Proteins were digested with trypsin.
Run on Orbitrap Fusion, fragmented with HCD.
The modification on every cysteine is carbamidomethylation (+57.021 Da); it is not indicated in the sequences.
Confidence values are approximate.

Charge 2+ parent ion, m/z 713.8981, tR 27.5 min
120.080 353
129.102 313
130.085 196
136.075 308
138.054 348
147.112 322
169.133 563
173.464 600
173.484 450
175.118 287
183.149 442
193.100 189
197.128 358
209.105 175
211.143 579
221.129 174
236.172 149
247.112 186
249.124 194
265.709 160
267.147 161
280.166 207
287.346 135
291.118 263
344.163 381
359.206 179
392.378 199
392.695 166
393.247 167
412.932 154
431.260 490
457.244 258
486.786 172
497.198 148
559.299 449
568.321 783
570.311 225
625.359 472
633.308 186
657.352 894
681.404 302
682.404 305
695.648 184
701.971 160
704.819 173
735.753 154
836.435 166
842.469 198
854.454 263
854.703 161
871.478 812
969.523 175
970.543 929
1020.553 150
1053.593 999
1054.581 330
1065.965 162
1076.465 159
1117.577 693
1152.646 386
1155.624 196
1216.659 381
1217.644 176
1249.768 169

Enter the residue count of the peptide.
The peptide has 13 residues.

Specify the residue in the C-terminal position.
K (lysine).

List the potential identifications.
  LPVM[Oxidation]VW[Trp->Kynurenin]IHGGGLK: strong

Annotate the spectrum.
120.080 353 n/a
129.102 313 y1-H2O
130.085 196 y1-NH3
136.075 308 n/a
138.054 348 n/a
147.112 322 y1
169.133 563 n/a
173.464 600 n/a
173.484 450 n/a
175.118 287 n/a
183.149 442 a2
193.100 189 n/a
197.128 358 n/a
209.105 175 n/a
211.143 579 b2
221.129 174 n/a
236.172 149 n/a
247.112 186 n/a
249.124 194 n/a
265.709 160 n/a
267.147 161 n/a
280.166 207 n/a
287.346 135 n/a
291.118 263 n/a
344.163 381 internal PVM[Oxidation]
359.206 179 n/a
392.378 199 n/a
392.695 166 n/a
393.247 167 b4-CH4SO
412.932 154 n/a
431.260 490 y5
457.244 258 b4
486.786 172 n/a
497.198 148 n/a
559.299 449 y10++
568.321 783 y6
570.311 225 n/a
625.359 472 y12-CH4SO++
633.308 186 internal PVM[Oxidation]VW[Trp->Kynurenin]
657.352 894 y12++
681.404 302 y7
682.404 305 n/a
695.648 184 n/a
701.971 160 n/a
704.819 173 n/a
735.753 154 n/a
836.435 166 n/a
842.469 198 n/a
854.454 263 y8-NH3
854.703 161 n/a
871.478 812 y8
969.523 175 n/a
970.543 929 y9
1020.553 150 n/a
1053.593 999 n/a
1054.581 330 n/a
1065.965 162 n/a
1076.465 159 n/a
1117.577 693 y10
1152.646 386 y11-CH4SO
1155.624 196 n/a
1216.659 381 y11
1217.644 176 n/a
1249.768 169 n/a

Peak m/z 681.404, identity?
What appears at m/z 681.404 is y7, namely the last 7 residues (IHGGGLK), charge 1+.